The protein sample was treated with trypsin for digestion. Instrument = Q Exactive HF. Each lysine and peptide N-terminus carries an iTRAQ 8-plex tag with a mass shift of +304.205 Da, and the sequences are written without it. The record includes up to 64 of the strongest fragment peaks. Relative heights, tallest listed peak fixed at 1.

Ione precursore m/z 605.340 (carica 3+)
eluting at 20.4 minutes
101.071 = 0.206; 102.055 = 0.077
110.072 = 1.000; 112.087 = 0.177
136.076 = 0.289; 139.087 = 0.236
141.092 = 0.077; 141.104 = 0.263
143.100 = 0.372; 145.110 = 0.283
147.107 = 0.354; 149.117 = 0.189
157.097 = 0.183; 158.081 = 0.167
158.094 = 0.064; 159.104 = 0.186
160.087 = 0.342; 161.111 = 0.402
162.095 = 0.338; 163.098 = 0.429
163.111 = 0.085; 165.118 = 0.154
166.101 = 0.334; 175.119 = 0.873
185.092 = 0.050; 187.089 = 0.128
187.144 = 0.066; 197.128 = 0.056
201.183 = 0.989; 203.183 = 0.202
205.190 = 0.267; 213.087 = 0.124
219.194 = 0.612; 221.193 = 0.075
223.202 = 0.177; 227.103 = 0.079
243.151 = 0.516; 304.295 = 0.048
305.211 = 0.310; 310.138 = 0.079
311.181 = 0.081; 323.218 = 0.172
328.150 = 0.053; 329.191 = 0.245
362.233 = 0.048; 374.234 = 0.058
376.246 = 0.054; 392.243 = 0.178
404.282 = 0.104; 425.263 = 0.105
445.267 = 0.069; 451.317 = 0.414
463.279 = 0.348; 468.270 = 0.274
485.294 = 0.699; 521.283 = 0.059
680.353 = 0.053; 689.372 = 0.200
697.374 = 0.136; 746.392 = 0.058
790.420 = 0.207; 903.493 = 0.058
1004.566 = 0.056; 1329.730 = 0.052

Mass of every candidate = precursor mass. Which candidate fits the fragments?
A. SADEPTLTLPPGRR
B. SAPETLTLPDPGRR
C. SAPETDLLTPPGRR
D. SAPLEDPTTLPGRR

Option B, SAPETLTLPDPGRR. b and y ions matched in the spectrum: 6 for A, 11 for B, 8 for C and 6 for D.

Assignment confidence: 0.99
Annotation:
ion	m/z
y1	175.119
y4	485.294
y4^2	243.151
b2	463.279
intact tag	305.211
y4-NH3	468.270
b5	790.420
b4	689.372
b1	392.243
immonium R-NH3	112.087
y6	697.374
internal PGR	311.181
internal PDP	310.138
immonium E	102.055
b2-H2O	445.267
y1-NH3	158.094
b6	903.493
b7	1004.566
internal PET	328.150
y6-NH3	680.353
b10	1329.730